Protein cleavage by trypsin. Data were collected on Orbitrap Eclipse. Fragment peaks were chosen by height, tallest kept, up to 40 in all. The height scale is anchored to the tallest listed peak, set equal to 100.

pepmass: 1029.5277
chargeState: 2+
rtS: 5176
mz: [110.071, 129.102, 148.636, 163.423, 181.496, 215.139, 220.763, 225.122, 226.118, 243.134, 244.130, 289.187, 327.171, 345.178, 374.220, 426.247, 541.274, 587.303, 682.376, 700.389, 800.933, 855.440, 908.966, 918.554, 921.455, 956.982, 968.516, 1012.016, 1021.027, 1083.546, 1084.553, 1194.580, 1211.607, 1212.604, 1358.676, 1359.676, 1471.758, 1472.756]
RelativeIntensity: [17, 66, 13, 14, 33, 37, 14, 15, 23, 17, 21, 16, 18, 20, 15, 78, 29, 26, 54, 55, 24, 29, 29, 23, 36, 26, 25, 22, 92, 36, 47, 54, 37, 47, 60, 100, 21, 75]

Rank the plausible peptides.
ELTDKLFQDISNLDHAAK - 99%

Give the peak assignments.
y12+ isotope = 1359.676 | precursor-NH3++ = 1021.027 | y4+ = 426.247 | y1-H2O+ = 129.102 | y12+ = 1358.676 | b6+ = 700.389 | b6-H2O+ = 682.376 | y11-NH3+ = 1194.580 | y10+ isotope = 1084.553 | y11+ isotope = 1212.604 | a2+ = 215.139 | y11+ = 1211.607 | y10+ = 1083.546 | y5+ = 541.274 | y8+ = 855.440 | b5+ = 587.303 | y9+ = 968.516 | y13+ = 1471.758 | int DK = 244.130 | int TDK = 345.178 | b2+ = 243.134 | imm. H = 110.071 | y3+ = 289.187 | b2-H2O+ = 225.122

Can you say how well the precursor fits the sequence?
From the calculated m/z, 1029.5287, an error of -1.0 ppm follows.

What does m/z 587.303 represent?
The peak at m/z 587.303 is b5+: the first 5 residues (ELTDK), charge 1+.

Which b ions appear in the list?
b2, b5 and b6.

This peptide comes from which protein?
16 kDa subunit of oxygen evolving system of photosystem II (psbQ, Q7Y1T5, Pisum sativum), residues 191 to 208.